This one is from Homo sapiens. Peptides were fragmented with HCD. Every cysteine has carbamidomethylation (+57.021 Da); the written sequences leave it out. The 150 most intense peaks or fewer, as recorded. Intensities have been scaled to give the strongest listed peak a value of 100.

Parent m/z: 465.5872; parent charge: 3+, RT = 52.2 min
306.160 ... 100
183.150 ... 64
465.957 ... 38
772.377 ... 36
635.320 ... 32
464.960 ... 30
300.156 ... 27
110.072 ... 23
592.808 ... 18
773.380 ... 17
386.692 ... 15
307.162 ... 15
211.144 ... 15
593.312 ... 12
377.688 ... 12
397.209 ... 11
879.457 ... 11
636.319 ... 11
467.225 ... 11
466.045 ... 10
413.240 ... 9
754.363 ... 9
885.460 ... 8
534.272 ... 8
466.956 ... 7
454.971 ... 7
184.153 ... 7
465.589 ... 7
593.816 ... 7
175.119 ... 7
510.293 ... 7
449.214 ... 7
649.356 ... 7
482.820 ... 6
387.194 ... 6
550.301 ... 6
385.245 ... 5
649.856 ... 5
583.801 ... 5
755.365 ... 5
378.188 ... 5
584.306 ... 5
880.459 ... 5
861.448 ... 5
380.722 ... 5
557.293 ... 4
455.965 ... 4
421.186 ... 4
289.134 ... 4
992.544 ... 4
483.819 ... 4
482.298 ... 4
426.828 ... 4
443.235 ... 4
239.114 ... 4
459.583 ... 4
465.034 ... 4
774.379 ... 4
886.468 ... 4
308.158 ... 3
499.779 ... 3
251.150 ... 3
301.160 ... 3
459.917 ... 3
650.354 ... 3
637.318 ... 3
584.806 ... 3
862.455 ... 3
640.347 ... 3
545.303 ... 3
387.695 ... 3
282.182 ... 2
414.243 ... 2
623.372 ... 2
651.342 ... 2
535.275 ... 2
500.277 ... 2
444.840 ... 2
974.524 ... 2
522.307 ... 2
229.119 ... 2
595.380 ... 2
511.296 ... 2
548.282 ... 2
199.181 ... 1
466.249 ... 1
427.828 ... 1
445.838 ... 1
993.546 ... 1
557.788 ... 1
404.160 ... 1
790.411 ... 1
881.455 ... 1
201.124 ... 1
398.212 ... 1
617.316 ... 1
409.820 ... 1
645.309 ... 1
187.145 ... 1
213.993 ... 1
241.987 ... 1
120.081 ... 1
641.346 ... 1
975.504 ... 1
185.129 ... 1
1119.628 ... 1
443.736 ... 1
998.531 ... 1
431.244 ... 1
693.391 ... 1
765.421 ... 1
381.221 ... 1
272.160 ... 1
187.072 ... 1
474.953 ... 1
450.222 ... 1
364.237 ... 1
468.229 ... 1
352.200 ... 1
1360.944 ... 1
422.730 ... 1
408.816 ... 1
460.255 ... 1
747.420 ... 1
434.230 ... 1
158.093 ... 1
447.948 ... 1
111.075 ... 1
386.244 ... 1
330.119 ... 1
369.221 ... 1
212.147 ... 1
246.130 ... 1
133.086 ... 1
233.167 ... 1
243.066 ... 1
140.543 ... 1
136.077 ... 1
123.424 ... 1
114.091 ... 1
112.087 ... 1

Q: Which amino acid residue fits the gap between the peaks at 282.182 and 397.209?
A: gap=115.027; residue=aspartate (D); residue mass=115.027

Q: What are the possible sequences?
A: PIADLIHTIDMR
Certainty: 99%
Next best: -

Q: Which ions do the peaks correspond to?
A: 110.072 is immonium H; 111.075 is immonium H M+1; 112.087 is immonium R-NH3; 158.093 is y(1)-NH3; 175.119 is y(1); 183.150 is a(2); 184.153 is a(2) M+1; 185.129 is IA internal; 187.072 is AD internal; 201.124 is DL-CO internal; 211.144 is b(2); 212.147 is b(2) M+1; 229.119 is DL internal; 239.114 is HT internal; 251.150 is IH internal; 282.182 is b(3); 289.134 is y(2)-NH3; 300.156 is IAD internal; 301.160 is IAD internal M+1; 306.160 is y(2); 307.162 is y(2) M+1; 352.200 is IHT internal; 364.237 is LIH internal; 377.688 is y(6)-H2O^2; 378.188 is y(6)-H2O^2 M+1; 380.722 is b(7)^2; 381.221 is b(7)^2 M+1; 386.692 is y(6)^2; 387.194 is y(6)^2 M+1; 387.695 is y(6)^2 M+2; 397.209 is b(4); 398.212 is b(4) M+1; 404.160 is y(3)-NH3; 413.240 is IADL internal; 414.243 is IADL internal M+1; 421.186 is y(3); 431.244 is b(8)^2; 434.230 is y(7)-H2O^2; 443.235 is y(7)^2; 443.736 is y(7)^2 M+1; 459.583 is precursor-H2O^3; 459.917 is precursor-H2O^3 M+1; 460.255 is precursor-H2O^3 M+2; 465.589 is precursor^3; 467.225 is HTID internal; 468.229 is HTID internal M+1; 482.298 is a(5); 499.779 is y(8)^2; 500.277 is y(8)^2 M+1; 510.293 is b(5); 511.296 is b(5) M+1; 534.272 is y(4); 535.275 is y(4) M+1; 545.303 is b(10)^2; 548.282 is y(9)-H2O^2; 557.293 is y(9)^2; 583.801 is y(10)-H2O^2; 584.306 is y(10)-H2O^2 M+1; 584.806 is y(10)-H2O^2 M+2; 592.808 is y(10)^2; 593.312 is y(10)^2 M+1; 593.816 is y(10)^2 M+2; 595.380 is a(6); 623.372 is b(6); 635.320 is y(5); 636.319 is y(5) M+1; 637.318 is y(5) M+2; 640.347 is y(11)-H2O^2; 649.356 is y(11)^2; 649.856 is y(11)^2 M+1; 650.354 is y(11)^2 M+2; 754.363 is y(6)-H2O; 755.365 is y(6)-H2O M+1; 772.377 is y(6); 773.380 is y(6) M+1; 774.379 is y(6) M+2; 885.460 is y(7); 886.468 is y(7) M+1